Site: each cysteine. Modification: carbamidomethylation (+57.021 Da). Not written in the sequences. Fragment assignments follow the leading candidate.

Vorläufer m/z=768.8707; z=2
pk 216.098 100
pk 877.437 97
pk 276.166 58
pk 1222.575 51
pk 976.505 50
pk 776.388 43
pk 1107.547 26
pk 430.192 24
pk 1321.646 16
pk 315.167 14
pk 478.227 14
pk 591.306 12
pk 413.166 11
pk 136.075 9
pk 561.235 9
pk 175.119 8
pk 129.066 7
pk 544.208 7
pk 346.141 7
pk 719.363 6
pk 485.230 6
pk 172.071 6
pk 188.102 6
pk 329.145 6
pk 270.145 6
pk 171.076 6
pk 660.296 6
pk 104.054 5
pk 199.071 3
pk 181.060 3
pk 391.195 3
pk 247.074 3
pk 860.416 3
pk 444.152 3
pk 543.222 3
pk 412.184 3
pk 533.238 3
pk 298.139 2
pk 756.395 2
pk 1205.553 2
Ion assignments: y_1 +R at 175.119, y_2 +T at 276.166, y_3 +D at 391.195, y_4 +S at 478.227, y_5 +L at 591.306, y_6 +Q at 719.363, y_7 +G at 776.388, y_8 +T at 877.437, y_9 +V at 976.505, y_10 +M at 1107.547, y_11 +D at 1222.575, y_12 +V at 1321.646, b_2 +TN at 216.098, b_3 +V at 315.167, b_4 +D at 430.192, b_5 +M at 561.235, b_6 +V at 660.296, y_8-NH3 at 860.416, y_11-NH3 at 1205.553, b_2-NH3 at 199.071, b_3-NH3 at 298.139, b_4-H2O at 412.184, b_4-NH3 at 413.166, b_5-H2O at 543.222, b_5-NH3 at 544.208, a_2 at 188.102, a_5 at 533.238, internal DM at 247.074, internal NVD at 329.145, internal VDM at 346.141, imm(M) at 104.054
Peptide matches:
1) TNVDMVTGQLSDTR	0.99
Modifications: none | Elemental formula: C61H105N19O25S | Calculated mass: 1535.7250 Da | Intensity explained: 92% | Cleavages seen: 12 of 13

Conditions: Protein digestion was performed with trypsin. Instrument: Q Exactive.